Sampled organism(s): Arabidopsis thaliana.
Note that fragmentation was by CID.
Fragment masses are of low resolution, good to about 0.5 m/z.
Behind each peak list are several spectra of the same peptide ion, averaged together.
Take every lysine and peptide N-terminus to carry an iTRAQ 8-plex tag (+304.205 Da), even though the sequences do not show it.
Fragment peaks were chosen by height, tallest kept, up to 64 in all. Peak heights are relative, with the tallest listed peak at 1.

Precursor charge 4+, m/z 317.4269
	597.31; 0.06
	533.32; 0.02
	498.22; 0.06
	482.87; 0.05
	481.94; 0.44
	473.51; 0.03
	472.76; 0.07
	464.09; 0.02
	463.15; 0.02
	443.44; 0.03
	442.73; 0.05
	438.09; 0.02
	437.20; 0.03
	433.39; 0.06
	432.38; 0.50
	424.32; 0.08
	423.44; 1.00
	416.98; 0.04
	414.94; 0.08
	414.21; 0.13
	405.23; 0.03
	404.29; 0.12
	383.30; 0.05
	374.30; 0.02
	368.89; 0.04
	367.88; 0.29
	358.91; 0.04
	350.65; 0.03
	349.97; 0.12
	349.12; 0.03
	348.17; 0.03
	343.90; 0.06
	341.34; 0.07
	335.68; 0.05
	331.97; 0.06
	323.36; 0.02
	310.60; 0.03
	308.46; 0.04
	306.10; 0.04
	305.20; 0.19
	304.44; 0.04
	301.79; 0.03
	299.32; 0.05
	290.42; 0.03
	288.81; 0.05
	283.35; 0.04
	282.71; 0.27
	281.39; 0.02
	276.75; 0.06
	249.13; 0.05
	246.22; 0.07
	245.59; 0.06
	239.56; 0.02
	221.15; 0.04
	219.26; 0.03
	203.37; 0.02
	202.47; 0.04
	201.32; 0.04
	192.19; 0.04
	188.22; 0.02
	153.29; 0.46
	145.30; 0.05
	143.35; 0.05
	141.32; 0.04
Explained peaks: y2 (246.22), y3 (383.30), y4 (498.22), y5 (597.31), y6²⁺ (367.88), y7²⁺ (432.38), b1 (404.29), b2 (533.32), y7-H2O²⁺ (423.44), b1 iso1 (405.23)
Best match: VEHVDHAR, 0.95
Mods: only the fixed ones
Molecular formula: C47[13C]7H87N18[15N]O16
Calculated mass: 1265.6783 Da